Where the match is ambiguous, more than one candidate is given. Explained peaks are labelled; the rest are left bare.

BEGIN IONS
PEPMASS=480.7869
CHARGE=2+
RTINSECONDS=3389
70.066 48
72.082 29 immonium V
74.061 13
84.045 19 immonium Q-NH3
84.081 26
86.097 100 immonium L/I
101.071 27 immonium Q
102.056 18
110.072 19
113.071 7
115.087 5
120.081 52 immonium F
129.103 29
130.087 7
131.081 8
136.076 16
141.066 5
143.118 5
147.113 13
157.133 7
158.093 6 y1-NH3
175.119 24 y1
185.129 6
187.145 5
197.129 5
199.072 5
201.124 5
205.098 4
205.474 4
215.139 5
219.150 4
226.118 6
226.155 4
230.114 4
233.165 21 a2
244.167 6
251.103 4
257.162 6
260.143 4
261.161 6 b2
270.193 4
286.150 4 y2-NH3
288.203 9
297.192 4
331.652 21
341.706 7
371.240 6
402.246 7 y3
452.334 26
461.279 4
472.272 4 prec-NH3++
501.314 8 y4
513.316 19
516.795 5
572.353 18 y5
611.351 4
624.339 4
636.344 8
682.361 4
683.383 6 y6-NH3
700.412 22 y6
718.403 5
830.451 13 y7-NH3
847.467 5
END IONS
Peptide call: IFQAVVQR
Chance of being right: 0.99
Modifications: none | Calculated monoisotopic mass: 959.5553 Da | Error: +4.2 ppm | Cleavages seen: 5 of 7 | Species: Homo sapiens | Residues the ladder does not order: I1-F2, V6-Q7

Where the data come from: Taxonomy: Homo sapiens. Sample details: material: cells; extract: anti-Flag immunoprecipitation. The sample was digested using trypsin. Run on Q Exactive HF, fragmented with HCD.